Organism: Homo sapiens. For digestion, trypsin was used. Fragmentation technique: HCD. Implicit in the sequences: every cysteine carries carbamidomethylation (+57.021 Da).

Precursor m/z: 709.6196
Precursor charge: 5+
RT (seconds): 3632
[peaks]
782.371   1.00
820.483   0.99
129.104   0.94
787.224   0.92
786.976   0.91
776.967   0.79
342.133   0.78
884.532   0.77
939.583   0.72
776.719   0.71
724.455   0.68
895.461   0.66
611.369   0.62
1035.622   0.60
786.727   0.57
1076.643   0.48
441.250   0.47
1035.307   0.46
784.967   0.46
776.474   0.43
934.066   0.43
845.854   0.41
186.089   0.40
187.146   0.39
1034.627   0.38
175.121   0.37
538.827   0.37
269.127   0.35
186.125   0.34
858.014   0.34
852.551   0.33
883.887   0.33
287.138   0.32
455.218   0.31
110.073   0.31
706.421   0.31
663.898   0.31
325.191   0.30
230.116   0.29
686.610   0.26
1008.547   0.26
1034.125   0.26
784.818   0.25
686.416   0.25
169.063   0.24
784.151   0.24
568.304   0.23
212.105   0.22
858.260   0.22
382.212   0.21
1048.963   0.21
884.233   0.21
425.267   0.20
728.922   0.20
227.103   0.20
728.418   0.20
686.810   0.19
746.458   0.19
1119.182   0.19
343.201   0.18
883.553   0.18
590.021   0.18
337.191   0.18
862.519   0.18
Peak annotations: 110.073 (H immonium) | 169.063 (b2-NH3) | 175.121 (y1) | 186.089 (b2) | 269.127 (b3-H2O) | 287.138 (b3) | 325.191 (int(QTI-H2O)) | 342.133 (int(PED)) | 343.201 (int(QTI)) | 382.212 (b4-H2O) | 425.267 (y3) | 455.218 (int(IPED)) | 538.827 (y9++) | 568.304 (int(PEDIL)) | 590.021 (y15+++) | 611.369 (y5) | 663.898 (y11++) | 724.455 (y6) | 728.418 (y12++) | 728.922 (y12++ isotope) | 746.458 (y20+++) | 784.151 (y21+++) | 784.967 (y13++) | 820.483 (y14++) | 852.551 (y7) | 884.532 (y15++) | 934.066 (y16++) | 939.583 (y8) | 1034.125 (y18++) | 1034.627 (y18++ isotope) | 1048.963 (y28+++) | 1076.643 (y9) | 1119.182 (y20++)
Shortlist:
#1 GQTIPEDILGK(ac)IAVSIVKALEHLHSKLSVIHR, probability 99%
Calculated mass: 3543.0301 Da; Intensity explained: 48%; Source protein: Dual specificity mitogen-activated protein kinase kinase 6 (MAP2K6, P52564); Position in protein: 147-178; Species: Homo sapiens; Order taken from the database: G1-Q2, P5-K11, A13-V14, S15-I16, H22-L23, S28-V29, I30-H31